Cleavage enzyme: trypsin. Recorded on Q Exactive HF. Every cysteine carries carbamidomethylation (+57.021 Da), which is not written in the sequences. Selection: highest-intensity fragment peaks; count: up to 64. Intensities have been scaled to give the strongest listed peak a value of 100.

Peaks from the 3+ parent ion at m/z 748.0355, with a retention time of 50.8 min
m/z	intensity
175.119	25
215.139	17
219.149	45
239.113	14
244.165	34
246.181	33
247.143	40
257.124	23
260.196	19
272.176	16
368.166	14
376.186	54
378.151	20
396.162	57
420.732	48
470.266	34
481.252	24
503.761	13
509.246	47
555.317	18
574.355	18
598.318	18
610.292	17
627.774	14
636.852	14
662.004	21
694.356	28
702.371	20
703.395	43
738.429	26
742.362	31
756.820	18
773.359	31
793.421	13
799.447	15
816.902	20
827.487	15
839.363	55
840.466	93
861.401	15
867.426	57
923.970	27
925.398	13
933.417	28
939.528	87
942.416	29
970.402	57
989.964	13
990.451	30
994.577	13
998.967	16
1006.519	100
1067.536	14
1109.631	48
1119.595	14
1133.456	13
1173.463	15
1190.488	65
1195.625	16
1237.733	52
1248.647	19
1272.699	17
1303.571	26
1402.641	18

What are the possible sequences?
{"NGSHITGGDMYGIVHENTLVK": "99%"}

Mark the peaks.
y8 939.528; b12 1190.488; y16^2+ 867.426; b4 396.162; b10 970.402; b9 839.363; y10 1109.631; y7^2+ 420.732; b5 509.246; y6 703.395; y8^2+ 470.266; y2 246.181; prec-17^3+ 742.362; b19-17^2+ 990.451; b18^2+ 942.416; b18-18^2+ 933.417; y17^2+ 923.970; b13 1303.571; a5 481.252; y18^3+ 662.004; b4-18 378.151; y12^2+ 702.371; y15^2+ 816.902; y10^2+ 555.317; b14 1402.641; y5 574.355; y11 1272.699; b6 610.292; int. IT 215.139; b19^2+ 998.967; b12-17 1173.463; a4 368.166; y11^2+ 636.852; b19-18^2+ 989.964; b11 1133.456